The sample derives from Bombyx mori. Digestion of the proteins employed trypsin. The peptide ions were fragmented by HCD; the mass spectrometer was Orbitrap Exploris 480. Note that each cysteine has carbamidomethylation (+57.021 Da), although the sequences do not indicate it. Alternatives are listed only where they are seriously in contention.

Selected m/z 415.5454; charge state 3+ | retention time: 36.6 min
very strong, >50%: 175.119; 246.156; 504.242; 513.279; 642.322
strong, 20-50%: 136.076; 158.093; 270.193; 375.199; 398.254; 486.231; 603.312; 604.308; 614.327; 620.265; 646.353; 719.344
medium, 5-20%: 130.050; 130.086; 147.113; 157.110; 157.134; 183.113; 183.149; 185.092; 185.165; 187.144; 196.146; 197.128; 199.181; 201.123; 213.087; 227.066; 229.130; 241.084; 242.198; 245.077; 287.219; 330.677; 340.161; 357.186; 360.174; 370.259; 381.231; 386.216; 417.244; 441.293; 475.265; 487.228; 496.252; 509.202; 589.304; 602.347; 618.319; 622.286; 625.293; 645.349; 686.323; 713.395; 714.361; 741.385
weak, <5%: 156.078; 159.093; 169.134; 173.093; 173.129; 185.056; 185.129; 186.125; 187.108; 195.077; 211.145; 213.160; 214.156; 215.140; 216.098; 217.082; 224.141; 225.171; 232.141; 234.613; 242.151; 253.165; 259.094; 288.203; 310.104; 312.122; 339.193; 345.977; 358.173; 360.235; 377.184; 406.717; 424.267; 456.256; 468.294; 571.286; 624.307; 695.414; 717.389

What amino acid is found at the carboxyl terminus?
Arginine [R].

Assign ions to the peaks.
- y4, 504.24
- b4, 513.28
- b5, 642.32
- y1, 175.12
- y2, 246.16
- b3, 398.25
- y3, 375.20
- y5, 603.31
- b2, 270.19
- y1-17, 158.09
- a5, 614.33
- y4-18, 486.23
- b4-17, 496.25
- y2-17, 229.13
- y3-18, 357.19
- a2, 242.20
- y1-18, 157.11
- DE internal, 245.08
- b6, 741.39
- b5-17, 625.29
- a6, 713.40
- EE-18 internal, 241.08
- DE-18 internal, 227.07
- a3, 370.26
- y3-17, 358.17
- LQ-28 internal, 214.16
- EE internal, 259.09
- LQ internal, 242.15
- b5-18, 624.31
- b2-17, 253.17
- DE-28 internal, 217.08

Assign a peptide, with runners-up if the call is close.
RLQDEVEEAR
Confidence: very strong, 99%

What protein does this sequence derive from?
Moesin/ezrin/radixin homolog 1 (A0A8R1WN82), residues 440 to 449 (not unique: other genes encoding it, 1).

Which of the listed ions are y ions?
y1, y2, y3, y4 and y5.

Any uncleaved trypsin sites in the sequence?
Cleavage did not occur after R1; the total is 1.